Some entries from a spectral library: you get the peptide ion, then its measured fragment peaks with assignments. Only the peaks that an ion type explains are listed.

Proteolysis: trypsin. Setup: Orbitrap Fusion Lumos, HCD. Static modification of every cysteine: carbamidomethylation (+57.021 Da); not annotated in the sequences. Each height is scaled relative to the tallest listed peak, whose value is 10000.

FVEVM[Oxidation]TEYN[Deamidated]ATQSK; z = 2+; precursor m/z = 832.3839
(120.081,6706) <Imm-F>
(129.103,4035) <y1-H2O>
(136.076,7052) <Imm-Y>
(147.113,2189) <y1>
(219.150,10000) <a2>
(234.145,2119) <y2>
(247.144,6164) <b2>
(376.188,4330) <b3>
(463.253,1511) <y4>
(534.289,1566) <y5>
(649.317,2080) <y6>
(812.383,2610) <y7>
(941.424,1703) <y8>
(1042.476,3693) <y9>
(1125.507,2525) <y10-CH4SO>
(1189.507,1891) <y10>
(1224.579,1241) <y11-CH4SO>
(1353.622,1313) <y12-CH4SO>
Chance of being right: 99%